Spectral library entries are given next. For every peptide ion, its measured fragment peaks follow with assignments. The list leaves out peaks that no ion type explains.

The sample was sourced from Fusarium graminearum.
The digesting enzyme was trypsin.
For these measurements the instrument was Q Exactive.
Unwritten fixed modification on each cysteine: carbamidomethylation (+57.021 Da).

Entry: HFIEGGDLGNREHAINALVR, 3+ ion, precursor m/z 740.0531
968.018[100] [y18^2+ isotope]
967.516[75] [y18^2+]
1041.552[60] [y19^2+ isotope]
285.135[53] [b2]
257.140[42] [a2]
1041.052[36] [y19^2+]
731.917[33] [y13^2+]
911.476[32] [y17^2+ isotope]
846.453[28] [y16^2+]
910.975[25] [y17^2+]
380.208[17] [b3-H2O]
175.120[10] [y1]
734.384[9] [precursor-NH3^3+]
398.221[8] [b3]
959.002[8] [y18-NH3^2+]
1032.535[6] [y19-NH3^2+]
902.465[5] [y17-NH3^2+]
893.533[4] [y8]
527.262[4] [b4]
734.056[4] [precursor-H2O^3+]
233.164[3] [internal FI-CO]
756.335[3] [b7]
901.968[3] [y17-H2O^2+]
817.941[3] [y15^2+]
1022.569[3] [y9]
756.477[3] [y7]
837.935[3] [y16-NH3^2+]
572.354[3] [y5]
723.401[3] [y13-NH3^2+]
215.140[3] [internal IE-CO]
675.375[3] [y12^2+]
685.433[2] [y6]
261.160[2] [internal FI]
243.134[2] [internal IE]
458.307[2] [y4]
789.934[2] [y14^2+ isotope]
916.455[2] [b17^2+]
387.270[2] [y3]
789.428[2] [y14^2+]
Estimated probability: 99%

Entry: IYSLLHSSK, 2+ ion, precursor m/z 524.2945
86.097[100] [imm. L/I]
136.076[73] [imm. Y]
249.160[44] [a2]
771.438[41] [y7]
458.237[19] [y4]
934.503[15] [y8]
147.113[15] [y1]
110.072[15] [imm. H]
129.103[14] [y1-H2O]
571.319[13] [y5]
84.082[11] [imm. K-NH3]
321.176[11] [y3]
277.155[10] [b2]
451.268[10] [internal SLLH]
684.402[9] [y6]
130.087[8] [y1-NH3]
201.124[8] [internal SL]
346.177[8] [b3-H2O]
225.099[8] [internal HS]
440.225[6] [y4-H2O]
364.187[5] [b3]
467.755[5] [y8^2+]
753.423[5] [y7-H2O]
916.493[5] [y8-H2O]
173.129[4] [internal SL-CO]
251.151[3] [internal LH]
917.476[3] [y8-NH3]
251.102[3] [internal YS]
Estimated probability: 99%

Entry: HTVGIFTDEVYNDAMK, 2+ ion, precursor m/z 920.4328
239.114[100] [b2]
1332.582[42] [y11]
741.325[38] [y6]
1601.763[35] [y14]
911.428[30] [precursor-H2O^2+]
1502.685[28] [y13]
508.289[27] [b5]
349.191[23] [y3]
278.154[22] [y2]
1185.516[22] [y10]
578.261[20] [y5]
969.438[19] [y8]
1099.546[18] [b10]
147.113[17] [y1]
395.204[17] [b4]
1000.474[17] [b9]
480.294[16] [a5]
840.392[16] [y7]
211.120[15] [a2]
129.103[14] [y1-H2O]
393.142[13] [internal YND]
136.076[13] [imm. Y]
490.278[11] [b5-H2O]
655.353[11] [b6]
338.183[11] [b3]
130.087[11] [y1-NH3]
464.223[10] [y4]
1081.541[10] [b10-H2O]
258.146[9] [internal TVG]
221.105[9] [b2-H2O]
871.433[9] [b8]
1084.455[8] [y9]
173.129[8] [internal TV-CO]
320.173[8] [b3-H2O]
377.194[7] [b4-H2O]
301.115[6] [internal NDA]
1263.609[6] [b11 isotope]
737.333[6] [b13-H2O^2+]
1262.603[6] [b11]
983.465[6] [b9-H2O isotope]
982.464[6] [b9-H2O]
1492.685[5] [b13 isotope]
637.350[5] [b6-H2O]
201.123[5] [internal TV]
1244.593[5] [b11-H2O]
627.363[5] [a6]
230.077[5] [internal ND]
1491.679[5] [b13]
493.196[5] [internal FTDE]
Estimated probability: 99%

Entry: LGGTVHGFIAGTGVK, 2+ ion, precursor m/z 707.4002
849.485[100] [y9]
986.545[75] [y10]
493.776[63] [y10^2+]
147.113[59] [y1]
110.072[47] [imm. H]
129.103[44] [y1-H2O]
130.087[35] [y1-NH3]
311.172[34] [b4-H2O]
565.310[30] [b6]
532.311[28] [y6]
537.317[27] [a6]
461.273[25] [y5]
769.400[22] [b8]
329.183[21] [b4]
1168.618[20] [b13]
303.204[18] [y3]
882.485[17] [b9]
698.393[17] [precursor-H2O^2+]
792.465[16] [y8]
645.396[16] [y7]
410.239[15] [b5-H2O]
171.113[15] [b2]
216.099[14] [internal GGT]
246.181[13] [y2]
953.519[13] [b10]
315.167[13] [internal GGTV]
1150.608[12] [b13-H2O]
228.135[12] [b3]
547.299[10] [b6-H2O]
1267.682[10] [b14]
404.251[10] [y4]
198.088[10] [internal GGT-H2O]
195.089[9] [internal HG]
1085.619[8] [y11]
301.188[8] [a4]
342.158[8] [internal HGF]
968.536[8] [y10-H2O]
543.313[8] [y11^2+]
1010.546[8] [b11]
120.081[8] [imm. F]
455.240[8] [internal HGFI]
641.845[7] [y14-H2O^2+]
Estimated probability: 90%

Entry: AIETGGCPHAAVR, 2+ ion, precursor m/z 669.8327
157.134[100] [a2]
650.375[68] [y6]
924.449[55] [y9]
1025.498[52] [y10]
185.129[50] [b2]
1154.541[44] [y11]
568.769[26] [y11-H2O^2+]
513.252[22] [y10^2+]
175.119[18] [y1]
416.263[17] [y4]
867.428[16] [y8]
577.773[14] [y11^2+]
462.728[12] [y9^2+]
345.226[11] [y3]
1136.535[10] [y11-H2O]
810.411[10] [y7]
553.321[9] [y5]
314.172[9] [b3]
325.692[6] [y6^2+]
274.186[6] [y2]
231.098[5] [internal ET]
133.043[5] [imm. C(cam)]
213.087[5] [internal ET-H2O]
102.056[5] [imm. E]
243.135[5] [internal IE]
434.217[4] [y8^2+]
504.245[4] [y10-H2O^2+]
634.320[4] [y12^2+]
405.705[3] [y7^2+]
633.351[3] [y6-NH3]
660.830[3] [precursor-H2O^2+]
207.124[3] [internal PH-CO]
203.104[3] [internal ET-CO]
415.219[3] [b4]
994.449[3] [b10]
511.254[3] [b6-H2O]
235.120[2] [internal PH]
923.402[2] [b9]
907.415[2] [y9-NH3]
1008.471[2] [y10-NH3]
1164.551[2] [b12]
476.263[2] [internal PHAAV]
1065.485[2] [b11]
895.406[2] [a9]
Estimated probability: 99%